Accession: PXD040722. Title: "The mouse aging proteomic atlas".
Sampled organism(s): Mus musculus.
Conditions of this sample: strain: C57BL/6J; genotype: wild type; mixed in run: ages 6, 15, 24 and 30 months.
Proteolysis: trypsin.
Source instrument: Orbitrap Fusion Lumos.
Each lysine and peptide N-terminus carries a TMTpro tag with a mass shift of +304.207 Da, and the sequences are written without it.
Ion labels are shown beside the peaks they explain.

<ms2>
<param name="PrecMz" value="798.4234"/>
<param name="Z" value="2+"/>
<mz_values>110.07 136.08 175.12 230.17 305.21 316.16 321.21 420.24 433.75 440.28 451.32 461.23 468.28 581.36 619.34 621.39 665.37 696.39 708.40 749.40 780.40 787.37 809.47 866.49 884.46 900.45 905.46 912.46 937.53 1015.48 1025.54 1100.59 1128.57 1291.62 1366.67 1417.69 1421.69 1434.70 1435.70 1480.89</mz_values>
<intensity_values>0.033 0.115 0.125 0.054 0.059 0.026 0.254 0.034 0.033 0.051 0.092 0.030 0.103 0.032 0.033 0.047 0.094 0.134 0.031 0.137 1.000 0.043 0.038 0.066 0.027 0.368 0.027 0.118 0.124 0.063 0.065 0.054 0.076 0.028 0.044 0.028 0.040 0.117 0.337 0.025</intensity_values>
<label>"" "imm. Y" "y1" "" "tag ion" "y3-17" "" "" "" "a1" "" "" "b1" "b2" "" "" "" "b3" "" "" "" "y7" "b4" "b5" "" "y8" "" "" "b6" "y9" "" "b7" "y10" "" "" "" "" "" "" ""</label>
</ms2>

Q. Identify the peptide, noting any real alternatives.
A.
  YLDLGAYYSAR	very strong, 99%

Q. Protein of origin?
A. NADH dehydrogenase [ubiquinone] 1 beta subcomplex subunit 10 (Ndufb10, Q9DCS9), residues 143 to 153.